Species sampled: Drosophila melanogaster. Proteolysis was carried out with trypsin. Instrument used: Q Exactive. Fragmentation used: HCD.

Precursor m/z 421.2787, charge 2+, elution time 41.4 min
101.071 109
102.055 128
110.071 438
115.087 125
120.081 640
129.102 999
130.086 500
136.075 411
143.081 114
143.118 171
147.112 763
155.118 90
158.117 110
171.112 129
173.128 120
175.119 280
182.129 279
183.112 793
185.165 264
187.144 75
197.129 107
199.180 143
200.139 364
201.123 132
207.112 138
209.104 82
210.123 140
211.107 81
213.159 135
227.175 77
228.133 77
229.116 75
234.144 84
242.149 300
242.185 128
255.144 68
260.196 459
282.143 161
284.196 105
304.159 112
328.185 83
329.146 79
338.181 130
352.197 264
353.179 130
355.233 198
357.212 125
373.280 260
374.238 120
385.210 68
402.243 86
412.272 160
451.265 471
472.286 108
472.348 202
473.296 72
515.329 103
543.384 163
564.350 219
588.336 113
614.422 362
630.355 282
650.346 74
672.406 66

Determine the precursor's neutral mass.
The value is 840.543 Da, the product of (m/z − 1.00728) and 2.

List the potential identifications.
QVAAVLLK
Confidence: 99%

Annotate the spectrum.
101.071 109 a1
102.055 128 unknown
110.071 438 unknown
115.087 125 unknown
120.081 640 unknown
129.102 999 y1-H2O
130.086 500 y1-NH3
136.075 411 unknown
143.081 114 unknown
143.118 171 unknown
147.112 763 y1
155.118 90 unknown
158.117 110 unknown
171.112 129 unknown
173.128 120 unknown
175.119 280 unknown
182.129 279 unknown
183.112 793 unknown
185.165 264 unknown
187.144 75 unknown
197.129 107 unknown
199.180 143 unknown
200.139 364 a2
201.123 132 unknown
207.112 138 unknown
209.104 82 unknown
210.123 140 b2-H2O
211.107 81 b2-NH3
213.159 135 unknown
227.175 77 unknown
228.133 77 b2
229.116 75 unknown
234.144 84 unknown
242.149 300 internal VAA
242.185 128 y2-H2O
255.144 68 unknown
260.196 459 y2
282.143 161 b3-NH3
284.196 105 internal AVL
304.159 112 unknown
328.185 83 unknown
329.146 79 unknown
338.181 130 unknown
352.197 264 b4-H2O
353.179 130 b4-NH3
355.233 198 internal AAVL
357.212 125 unknown
373.280 260 y3
374.238 120 unknown
385.210 68 unknown
402.243 86 unknown
412.272 160 parent-H2O^2
451.265 471 b5-H2O
472.286 108 unknown
472.348 202 y4
473.296 72 unknown
515.329 103 unknown
543.384 163 y5
564.350 219 b6-H2O
588.336 113 unknown
614.422 362 y6
630.355 282 unknown
650.346 74 unknown
672.406 66 unknown